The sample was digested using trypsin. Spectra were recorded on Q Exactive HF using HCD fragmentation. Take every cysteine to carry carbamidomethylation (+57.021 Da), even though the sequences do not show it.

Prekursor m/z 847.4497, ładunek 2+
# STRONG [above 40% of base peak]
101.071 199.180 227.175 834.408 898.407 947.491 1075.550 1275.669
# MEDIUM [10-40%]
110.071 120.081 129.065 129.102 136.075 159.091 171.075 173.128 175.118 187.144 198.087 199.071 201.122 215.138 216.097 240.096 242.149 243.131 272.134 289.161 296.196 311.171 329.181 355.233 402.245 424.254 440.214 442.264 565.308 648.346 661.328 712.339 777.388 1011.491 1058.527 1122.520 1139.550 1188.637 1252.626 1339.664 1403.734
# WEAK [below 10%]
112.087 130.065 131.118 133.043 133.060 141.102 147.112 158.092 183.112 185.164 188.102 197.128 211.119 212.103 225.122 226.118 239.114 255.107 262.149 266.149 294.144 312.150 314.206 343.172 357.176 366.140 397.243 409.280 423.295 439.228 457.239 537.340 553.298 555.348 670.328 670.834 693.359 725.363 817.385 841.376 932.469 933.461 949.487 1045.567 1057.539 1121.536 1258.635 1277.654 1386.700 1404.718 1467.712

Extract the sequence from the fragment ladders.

At charge 2+, a precursor m/z of 847.4497 gives a neutral mass of 1692.885 Da.

The y ions, taken from the C-terminus, build up from water plus a proton (19.018):
y1 175.118: +156.100 = R
y2 289.161: +114.043 = N
y3 402.245: +113.084 = L/I
y4 565.308: +163.063 = Y
y5 712.339: +147.031 = M(+15.99)
y? 898.407: +186.068 = possibly W, or A + D, or E + G (order not shown)
y? 1011.491: +113.084 = L/I
y? 1139.550: +128.059 = Q
y? 1252.626: +113.076 = L/I
y? 1339.664: +87.038 = S
y? 1467.712: +128.048 = Q
Delta mass, final y ion to intact peptide (MH+): 226.18 = a gap consistent with L/I + L/I

b ladder from the N-terminus, baseline proton = 1.007:
b2 227.175: +226.168 = a gap consistent with L/I + L/I
b3 355.233: +128.058 = Q
b4 442.264: +87.031 = S
b5 555.348: +113.084 = L/I

Sequence with mass gaps: [226.168]QSLQL[186.068]M[Oxidation]YLNR. L is written for L/I.

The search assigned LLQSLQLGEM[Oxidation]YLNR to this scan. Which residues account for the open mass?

226.168 = LL (calculated 226.168)
186.068 = GE (calculated 186.064)
Peptide mass: 1692.887 Da (calculated).

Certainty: confident
Matched peaks: 101.071 (imm. Q), 112.087 (imm. R-NH3), 136.075 (imm. Y), 158.092 (y1-NH3+), 175.118 (y1+), 199.180 (a2+), 227.175 (b2+), 272.134 (y2-NH3+), 289.161 (y2+), 311.171 (int(LQS-H2O)), 329.181 (int(LQS)), 355.233 (b3+), 402.245 (y3+), 424.254 (b4-H2O+), 442.264 (b4+), 457.239 (int(QSLQ)), 537.340 (b5-H2O+), 555.348 (b5+), 565.308 (y4+), 648.346 (y5-CH4SO+), 661.328 (y11-H2O++), 670.328 (y11++), 670.834 (y11++ isotope), 712.339 (y5+), 725.363 (y12-H2O++), 777.388 (y6-CH4SO+), 834.408 (y7-CH4SO+), 898.407 (y7+), 947.491 (y8-CH4SO+), 1011.491 (y8+), 1075.550 (y9-CH4SO+), 1121.536 (y9-H2O+), 1122.520 (y9-NH3+), 1139.550 (y9+), 1188.637 (y10-CH4SO+), 1252.626 (y10+), 1275.669 (y11-CH4SO+), 1339.664 (y11+), 1467.712 (y12+)